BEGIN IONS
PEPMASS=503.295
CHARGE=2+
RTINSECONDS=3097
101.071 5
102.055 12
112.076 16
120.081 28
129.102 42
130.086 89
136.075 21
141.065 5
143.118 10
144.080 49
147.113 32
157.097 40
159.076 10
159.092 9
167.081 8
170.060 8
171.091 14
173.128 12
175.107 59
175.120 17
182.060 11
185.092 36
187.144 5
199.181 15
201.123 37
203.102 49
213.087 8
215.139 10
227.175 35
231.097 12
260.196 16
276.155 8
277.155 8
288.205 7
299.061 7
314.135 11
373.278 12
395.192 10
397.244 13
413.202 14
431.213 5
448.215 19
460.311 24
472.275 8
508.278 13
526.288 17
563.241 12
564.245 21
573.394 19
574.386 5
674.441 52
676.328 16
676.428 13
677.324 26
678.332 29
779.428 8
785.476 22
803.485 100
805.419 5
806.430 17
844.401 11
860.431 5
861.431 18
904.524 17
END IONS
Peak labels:
mz,ion
147.113,y1 +K
260.196,y2 +I
373.278,y3 +L
460.311,y4 +S
573.394,y5 +L
674.441,y6 +T
803.485,y7 +E
904.524,y8 +T
203.102,b2 +TT
129.102,y1-H2O
130.086,y1-NH3
785.476,y7-H2O
185.092,b2-H2O
314.135,b3-H2O
175.107,a2
173.128,int(LS-CO)
187.144,int(TL-CO)
199.181,int(LI-CO)
201.123,int(LS)
213.087,int(TE-H2O)
215.139,int(TL)
227.175,int(LI)
231.097,int(TE)
431.213,int(ETLS)
102.055,immonium E
Proposed peptide: TTETLSLIK
Confidence in the match: secure
Modifications: none
Calculated monoisotopic mass: 1004.5754 Da
Share of listed intensity explained: 57%
Bond coverage: 8 of 8
Protein match: Adenine phosphoribosyltransferase (apt, Q9KT52)
Neutral mass: 1004.575 Da

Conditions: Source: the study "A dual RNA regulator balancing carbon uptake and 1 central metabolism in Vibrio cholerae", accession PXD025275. The biological material was derived from Vibrio cholerae O1 biovar El Tor str. N16961. Recorded for this sample: material: cell lysate immunoprecipitate; genotype: wild type with SPA-tagged vcdP over-expression plasmid; treatment: anti-FLAG pull-down; medium: LB; time: mid-log phase. Proteolytic enzyme: trypsin. Mass spectrometer: Q Exactive Plus. Fragmentation method: HCD.